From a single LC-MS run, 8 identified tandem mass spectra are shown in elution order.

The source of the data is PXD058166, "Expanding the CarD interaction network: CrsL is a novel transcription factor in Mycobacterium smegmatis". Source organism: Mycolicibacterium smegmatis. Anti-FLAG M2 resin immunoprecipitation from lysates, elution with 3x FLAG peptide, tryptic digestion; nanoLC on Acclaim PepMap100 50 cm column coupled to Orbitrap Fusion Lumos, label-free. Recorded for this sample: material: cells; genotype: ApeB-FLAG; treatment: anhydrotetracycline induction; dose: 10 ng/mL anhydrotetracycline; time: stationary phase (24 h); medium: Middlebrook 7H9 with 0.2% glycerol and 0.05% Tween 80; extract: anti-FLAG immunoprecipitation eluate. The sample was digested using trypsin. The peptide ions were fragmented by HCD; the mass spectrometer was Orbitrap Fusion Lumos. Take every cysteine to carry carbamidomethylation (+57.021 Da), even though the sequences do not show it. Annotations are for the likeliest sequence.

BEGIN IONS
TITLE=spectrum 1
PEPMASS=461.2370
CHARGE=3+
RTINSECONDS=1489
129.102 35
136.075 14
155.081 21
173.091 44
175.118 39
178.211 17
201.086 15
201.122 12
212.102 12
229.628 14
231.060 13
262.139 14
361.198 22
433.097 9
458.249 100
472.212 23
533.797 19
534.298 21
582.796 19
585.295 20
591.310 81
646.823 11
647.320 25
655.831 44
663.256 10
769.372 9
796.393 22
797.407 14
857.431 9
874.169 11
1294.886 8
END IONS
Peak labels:
mz,ion
175.118,y1
361.198,y2
458.249,y3
229.628,y3^2
797.407,y6
533.797,y8^2
591.310,y9^2
655.831,y10^2
201.086,b2
472.212,b4
585.295,b5
796.393,b7
582.796,y9-NH3^2
646.823,y10-H2O^2
647.320,y10-NH3^2
173.091,a2
212.102,internal-PN
534.298,y8^2 M+1
Leading candidate: AEDRLPNQPWR
Certainty: almost certain
Lower-ranked matches: none

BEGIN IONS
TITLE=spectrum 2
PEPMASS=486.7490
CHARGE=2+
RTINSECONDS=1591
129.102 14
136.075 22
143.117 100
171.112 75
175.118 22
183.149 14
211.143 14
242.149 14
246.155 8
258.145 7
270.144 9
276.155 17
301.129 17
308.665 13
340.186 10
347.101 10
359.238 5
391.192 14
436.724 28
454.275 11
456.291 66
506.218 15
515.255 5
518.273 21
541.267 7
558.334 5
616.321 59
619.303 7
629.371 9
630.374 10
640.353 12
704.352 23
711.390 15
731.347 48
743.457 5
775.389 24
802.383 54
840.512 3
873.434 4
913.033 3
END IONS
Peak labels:
mz,ion
175.118,y1
246.155,y2
359.238,y3
456.291,y4
616.321,y5
308.665,y5^2
731.347,y6
802.383,y7
171.112,b2
242.149,b3
143.117,a2
183.149,internal-PL-CO
211.143,internal-PL
347.101,internal-ADC
Leading candidate: GLADCPLAR
Certainty: almost certain
Lower-ranked matches: none
Probably mixed in: TPAWVM(ox)PR, charge 2, m/z 487.25; its peaks: b3 270.144, y4 518.273, y5 704.352, y6 775.389

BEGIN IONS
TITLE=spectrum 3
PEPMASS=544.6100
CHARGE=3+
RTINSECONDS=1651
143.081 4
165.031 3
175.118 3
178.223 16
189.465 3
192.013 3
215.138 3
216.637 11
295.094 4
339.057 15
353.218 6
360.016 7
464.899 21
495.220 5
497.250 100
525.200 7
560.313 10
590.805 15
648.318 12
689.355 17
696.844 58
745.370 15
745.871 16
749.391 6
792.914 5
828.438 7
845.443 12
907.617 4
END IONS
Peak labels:
mz,ion
175.118,y1
216.637,y3^2
590.805,y11^2
648.318,y12^2
696.844,y13^2
464.899,y13^3
745.370,y14^2
497.250,y14^3
143.081,b2
745.871,y14^2 M+1
Leading candidate: AAPPDAAGSISFDTRR
Certainty: highly likely
Lower-ranked matches: none

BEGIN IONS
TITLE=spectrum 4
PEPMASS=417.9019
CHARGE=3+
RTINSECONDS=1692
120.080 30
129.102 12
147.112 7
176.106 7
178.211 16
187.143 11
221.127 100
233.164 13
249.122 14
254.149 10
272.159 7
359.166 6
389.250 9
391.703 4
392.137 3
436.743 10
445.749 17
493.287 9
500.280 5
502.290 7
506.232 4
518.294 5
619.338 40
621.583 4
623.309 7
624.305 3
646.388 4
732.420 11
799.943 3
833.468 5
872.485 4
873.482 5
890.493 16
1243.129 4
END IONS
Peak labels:
mz,ion
147.112,y1
389.250,y3
518.294,y4
619.338,y5
732.420,y6
833.468,y7
890.493,y8
445.749,y8^2
502.290,y9^2
249.122,b2
129.102,y1-H2O
500.280,y4-H2O
872.485,y8-H2O
436.743,y8-H2O^2
493.287,y9-H2O^2
221.127,a2
254.149,internal-LGT-H2O
272.159,internal-LGT
120.080,imm(F)
Leading candidate: TFLGTLTENKK
Certainty: almost certain
Lower-ranked matches: none

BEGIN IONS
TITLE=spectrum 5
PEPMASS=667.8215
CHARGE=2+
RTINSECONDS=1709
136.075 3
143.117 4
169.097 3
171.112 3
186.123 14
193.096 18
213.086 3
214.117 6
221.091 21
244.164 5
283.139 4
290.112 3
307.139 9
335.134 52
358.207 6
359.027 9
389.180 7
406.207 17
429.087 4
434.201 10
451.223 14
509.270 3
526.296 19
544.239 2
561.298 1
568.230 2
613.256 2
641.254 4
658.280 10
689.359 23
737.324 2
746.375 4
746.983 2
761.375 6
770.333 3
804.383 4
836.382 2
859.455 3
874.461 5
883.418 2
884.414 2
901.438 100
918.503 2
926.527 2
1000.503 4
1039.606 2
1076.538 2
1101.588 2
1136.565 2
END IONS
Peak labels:
mz,ion
244.164,y2
358.207,y3
526.296,y5
689.359,y6
804.383,y7
901.438,y8
451.223,y8^2
1000.503,y9
221.091,b2
335.134,b3
434.201,b4
509.270,y5-NH3
884.414,y8-NH3
193.096,a2
307.139,a3
406.207,a4
169.097,internal-PA
186.123,internal-NV-CO
213.086,internal-PD
214.117,internal-NV
283.139,internal-PAN
544.239,internal-PDYPA
658.280,internal-PDYPAN
136.075,imm(Y)
Leading candidate: GYNVPDYPANPK
Certainty: almost certain
Lower-ranked matches: none

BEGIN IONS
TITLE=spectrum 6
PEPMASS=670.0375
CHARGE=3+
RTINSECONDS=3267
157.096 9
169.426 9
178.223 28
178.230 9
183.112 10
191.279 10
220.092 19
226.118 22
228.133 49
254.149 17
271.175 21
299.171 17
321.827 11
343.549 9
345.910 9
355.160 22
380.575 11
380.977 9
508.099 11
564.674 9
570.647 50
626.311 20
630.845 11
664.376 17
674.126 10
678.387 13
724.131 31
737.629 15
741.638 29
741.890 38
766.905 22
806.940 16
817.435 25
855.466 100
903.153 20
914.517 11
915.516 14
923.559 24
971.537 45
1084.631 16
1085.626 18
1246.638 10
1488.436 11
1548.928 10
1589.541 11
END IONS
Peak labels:
mz,ion
664.376,y6
914.517,y8
971.537,y9
1084.631,y10
678.387,y13^2
806.940,y16^2
855.466,y17^2
157.096,b2
228.133,b3
299.171,b4
271.175,y2-NH3
226.118,internal-APG
355.160,internal-PGAE
1085.626,y10 M+1
Leading candidate: VGAAPGAESALIGHLYAAALR
Certainty: highly likely
Lower-ranked matches: none

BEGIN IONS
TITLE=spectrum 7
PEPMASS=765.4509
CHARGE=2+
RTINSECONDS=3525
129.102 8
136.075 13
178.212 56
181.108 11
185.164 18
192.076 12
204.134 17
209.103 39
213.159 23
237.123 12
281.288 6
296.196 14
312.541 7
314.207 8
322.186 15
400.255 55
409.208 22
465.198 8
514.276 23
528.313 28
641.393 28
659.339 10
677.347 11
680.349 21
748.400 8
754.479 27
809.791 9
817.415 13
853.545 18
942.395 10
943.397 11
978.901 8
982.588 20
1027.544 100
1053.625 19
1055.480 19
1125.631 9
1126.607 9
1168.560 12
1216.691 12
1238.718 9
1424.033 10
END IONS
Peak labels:
mz,ion
204.134,y2
400.255,y4
528.313,y6
641.393,y7
754.479,y8
853.545,y9
982.588,y10
1053.625,y11
1216.691,y12
213.159,b2
314.207,b3
677.347,b6
129.102,y1-H2O
296.196,b3-H2O
659.339,b6-H2O
185.164,a2
465.198,internal-TYAE
136.075,imm(Y)
Leading candidate: VLTYAEVILGAPVGK
Certainty: almost certain
Lower-ranked matches: none

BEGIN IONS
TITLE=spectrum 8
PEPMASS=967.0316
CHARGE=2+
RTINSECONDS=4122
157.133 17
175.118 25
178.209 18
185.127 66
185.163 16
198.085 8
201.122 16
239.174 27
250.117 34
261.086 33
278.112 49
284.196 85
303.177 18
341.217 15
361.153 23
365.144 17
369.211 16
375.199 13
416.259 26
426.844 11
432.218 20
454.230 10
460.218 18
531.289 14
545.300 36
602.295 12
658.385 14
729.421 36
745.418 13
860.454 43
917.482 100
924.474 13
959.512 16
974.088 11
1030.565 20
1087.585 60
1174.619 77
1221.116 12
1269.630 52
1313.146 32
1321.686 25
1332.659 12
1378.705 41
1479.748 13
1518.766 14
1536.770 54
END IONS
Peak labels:
mz,ion
175.118,y1
303.177,y2
416.259,y3
545.300,y4
658.385,y5
729.421,y6
860.454,y7
917.482,y8
1030.565,y9
1087.585,y10
1174.619,y11
1321.686,y12
1378.705,y13
1479.748,y14
1536.770,y15
185.127,b2
284.196,b3
1518.766,y15-H2O
157.133,a2
Leading candidate: ALVIGTGFSGLGMAIELQR
Certainty: almost certain
Lower-ranked matches: none